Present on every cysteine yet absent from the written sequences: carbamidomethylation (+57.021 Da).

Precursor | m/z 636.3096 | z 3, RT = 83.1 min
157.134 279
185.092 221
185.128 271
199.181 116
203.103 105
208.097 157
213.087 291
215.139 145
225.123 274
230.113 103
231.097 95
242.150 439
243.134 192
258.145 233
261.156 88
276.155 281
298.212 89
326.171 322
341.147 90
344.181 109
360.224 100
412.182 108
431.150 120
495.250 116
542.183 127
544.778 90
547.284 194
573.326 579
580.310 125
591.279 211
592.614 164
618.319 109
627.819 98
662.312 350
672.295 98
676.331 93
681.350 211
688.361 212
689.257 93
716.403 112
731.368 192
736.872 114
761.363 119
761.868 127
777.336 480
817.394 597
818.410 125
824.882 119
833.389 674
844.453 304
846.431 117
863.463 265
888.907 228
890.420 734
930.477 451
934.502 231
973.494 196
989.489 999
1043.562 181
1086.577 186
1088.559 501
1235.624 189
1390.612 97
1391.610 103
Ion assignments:
| m/z | ion |
|---|---|
| 989.49 | y8 |
| 890.42 | y7 |
| 833.39 | y15^2 |
| 1088.56 | y9 |
| 777.34 | y6 |
| 242.15 | b2 |
| 662.31 | y5 |
| 276.16 | y2 |
| 225.12 | b2-NH3 |
| 258.15 | y2-H2O |
| 888.91 | y16-NH3^2 |
| 547.28 | y4 |
| 1235.62 | y10 |
| 761.87 | y13^2 iso1 |
| 824.88 | y15-NH3^2 |
| 761.36 | y13^2 |
| 495.25 | y8^2 |
| 618.32 | y10^2 |
| 672.30 | b7 |
| 544.78 | y9^2 |
Suggested sequence: LQGSGNDFVVIDDRDEK - 99%
Calculated monoisotopic mass: 1905.9068 Da
Mass error: +0.1 ppm
Intensity explained: 44%
Bond coverage: 10 of 16
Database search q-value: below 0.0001
Protein: Diaminopimelate epimerase (dapF, O67693)
Organism: Aquifex aeolicus
Neutral mass: 1905.907 Da
Residues whose order the peaks leave open: L1-Q2, G3-S4, G5-D7, R14-D15, E16-K17

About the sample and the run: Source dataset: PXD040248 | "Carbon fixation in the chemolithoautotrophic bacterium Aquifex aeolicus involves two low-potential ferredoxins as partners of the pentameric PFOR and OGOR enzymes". Biological source: Aquifex aeolicus. Experimental condition: strain: VF5; material: cells; medium: SME mineral medium with thiosulfate under H2/CO2; time: late exponential phase; extract: total protein extract (5% SDS), S-Trap digestion. The peptides result from digestion with trypsin. The instrument was Q Exactive, and the fragmentation method was HCD.